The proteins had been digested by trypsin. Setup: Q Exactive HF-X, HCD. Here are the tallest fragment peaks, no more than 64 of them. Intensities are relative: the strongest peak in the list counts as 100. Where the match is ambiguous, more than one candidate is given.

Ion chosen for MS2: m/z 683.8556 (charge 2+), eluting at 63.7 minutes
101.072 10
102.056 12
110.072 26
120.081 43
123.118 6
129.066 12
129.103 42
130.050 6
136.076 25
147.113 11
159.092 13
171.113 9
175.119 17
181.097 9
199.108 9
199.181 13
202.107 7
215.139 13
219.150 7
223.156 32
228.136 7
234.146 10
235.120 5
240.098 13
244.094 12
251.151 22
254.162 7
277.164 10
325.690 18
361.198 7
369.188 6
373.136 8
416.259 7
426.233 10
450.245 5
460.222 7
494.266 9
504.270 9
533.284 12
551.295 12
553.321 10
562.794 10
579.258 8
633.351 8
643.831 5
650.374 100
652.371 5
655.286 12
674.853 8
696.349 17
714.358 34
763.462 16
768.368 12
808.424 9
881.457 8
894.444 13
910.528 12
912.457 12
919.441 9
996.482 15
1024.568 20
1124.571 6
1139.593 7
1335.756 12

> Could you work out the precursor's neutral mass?
The expression (m/z − 1.00728) × 2 evaluates to 1365.697 Da.

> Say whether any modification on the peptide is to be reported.
None to report.

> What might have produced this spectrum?
#1 EIKDLLMAYDR: 99%

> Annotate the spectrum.
175.119 is y1, 655.286 is y5, 768.368 is y6, 881.457 is y7, 996.482 is y8, 1124.571 is y9, 562.794 is y9²⁺, 102.056 is a1, 215.139 is a2, 674.853 is p-H2O²⁺, 136.076 is immonium Y
Likely also present: HIQATYPTLNFLPHQLR/3 at m/z 683.71, with 251.151 is b2, 416.259 is y3, 450.245 is b4, 551.295 is b5, 553.321 is y4, 650.374 is y5, 714.358 is b6, 763.462 is y6, 910.528 is y7, 912.457 is b8, 1024.568 is y8, 1139.593 is b10, 1335.756 is y11